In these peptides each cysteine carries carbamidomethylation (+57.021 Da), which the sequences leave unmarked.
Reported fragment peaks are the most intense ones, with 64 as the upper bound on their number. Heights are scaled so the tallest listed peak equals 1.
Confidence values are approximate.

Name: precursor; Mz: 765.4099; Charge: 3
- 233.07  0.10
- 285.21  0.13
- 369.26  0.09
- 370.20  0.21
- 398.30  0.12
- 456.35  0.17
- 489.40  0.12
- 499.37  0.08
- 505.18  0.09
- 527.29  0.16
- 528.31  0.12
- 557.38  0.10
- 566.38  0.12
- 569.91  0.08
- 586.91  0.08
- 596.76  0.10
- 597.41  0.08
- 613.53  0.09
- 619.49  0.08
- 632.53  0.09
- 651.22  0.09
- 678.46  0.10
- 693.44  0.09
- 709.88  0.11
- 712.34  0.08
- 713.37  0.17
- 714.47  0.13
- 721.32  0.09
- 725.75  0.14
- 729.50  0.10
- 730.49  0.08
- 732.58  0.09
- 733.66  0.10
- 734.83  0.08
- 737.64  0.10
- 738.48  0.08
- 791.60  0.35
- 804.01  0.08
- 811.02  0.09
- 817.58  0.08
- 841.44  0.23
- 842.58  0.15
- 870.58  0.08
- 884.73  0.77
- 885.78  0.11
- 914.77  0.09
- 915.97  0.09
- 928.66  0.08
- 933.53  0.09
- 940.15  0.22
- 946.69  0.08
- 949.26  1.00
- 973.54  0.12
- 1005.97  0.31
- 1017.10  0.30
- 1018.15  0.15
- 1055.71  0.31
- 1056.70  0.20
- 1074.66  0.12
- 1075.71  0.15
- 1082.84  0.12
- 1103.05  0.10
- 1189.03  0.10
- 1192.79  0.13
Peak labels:
285.21 → b3
398.30 → b4
499.37 → a5
527.29 → b5
596.76 → y10++
709.88 → y12++
713.37 → b7
714.47 → y6
733.66 → b13++
791.60 → y13++
884.73 → y15++
940.15 → y16-H2O++
949.26 → y16++
1005.97 → y17++
1055.71 → y9
1056.70 → y9 13C
1074.66 → b19++
1192.79 → y10
Peptide: LGNLESVYIIHPEDVAHLFK
Certainty: 0.99
Modified residues: none; Formula: C107H164N26O30; Monoisotopic mass: 2293.2107 Da; Matched intensity: 47%; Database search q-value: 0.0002; Precursor neutral mass: 2293.208 Da

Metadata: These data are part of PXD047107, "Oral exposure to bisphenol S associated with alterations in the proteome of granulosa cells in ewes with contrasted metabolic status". The material is from Ovis aries. Sample conditions: strain: Ile-de-France; material: granulosa cells from preovulatory follicles; fraction: gel band 1. Proteins were proteolysed with trypsin. Mass spectrometer used: LTQ Orbitrap Velos. Fragment tolerance: 0.5 m/z.